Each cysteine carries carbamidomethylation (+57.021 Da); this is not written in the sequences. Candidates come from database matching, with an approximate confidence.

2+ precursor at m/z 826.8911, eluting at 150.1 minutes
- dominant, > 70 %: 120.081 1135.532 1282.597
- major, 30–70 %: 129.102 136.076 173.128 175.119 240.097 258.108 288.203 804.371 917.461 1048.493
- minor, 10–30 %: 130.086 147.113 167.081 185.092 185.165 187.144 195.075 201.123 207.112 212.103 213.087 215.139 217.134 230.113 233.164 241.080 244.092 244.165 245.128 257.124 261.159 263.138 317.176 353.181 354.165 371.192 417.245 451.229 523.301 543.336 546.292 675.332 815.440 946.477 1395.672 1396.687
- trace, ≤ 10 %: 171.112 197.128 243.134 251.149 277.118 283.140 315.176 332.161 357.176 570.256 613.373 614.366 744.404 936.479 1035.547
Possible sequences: {"QELFSMLEEEELR": "99%"}
Molecular formula: C71H113N17O26S
Calculated monoisotopic mass: 1651.7763 Da
Explained intensity: 60%
Bond coverage: 11 of 12
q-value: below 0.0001
From protein: ADP-ribosylation factor-like protein 1 (G4LXT7)
Location: 104-116
Species: Schistosoma mansoni
Measured neutral mass: 1651.768 Da
Order not shown by the fragments: Q1-E2
Labelled peaks: 175.119: y1 +R | 288.203: y2 +L | 417.245: y3 +E | 546.292: y4 +E | 675.332: y5 +E | 804.371: y6 +E | 917.461: y7 +L | 1048.493: y8 +M | 1135.532: y9 +S | 1282.597: y10 +F | 1395.672: y11 +L | 258.108: b2 +QE | 371.192: b3 +L | 240.097: b2-H2O | 241.080: b2-NH3 | 353.181: b3-H2O | 354.165: b3-NH3 | 230.113: a2 | 215.139: internal EL-CO | 233.164: internal LF-CO | 243.134: internal EL | 261.159: internal LF | 332.161: internal SML | 120.081: imm(F) | 1396.687: y11+i

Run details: The biological material was derived from Schistosoma mansoni. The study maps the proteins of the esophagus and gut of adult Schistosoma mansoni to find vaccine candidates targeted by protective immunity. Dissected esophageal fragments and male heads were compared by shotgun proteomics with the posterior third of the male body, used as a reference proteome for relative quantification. Recorded for this sample: material: male posterior third (back end); time: adult, 45 days after mouse infection; sex: male. The digesting enzyme was trypsin.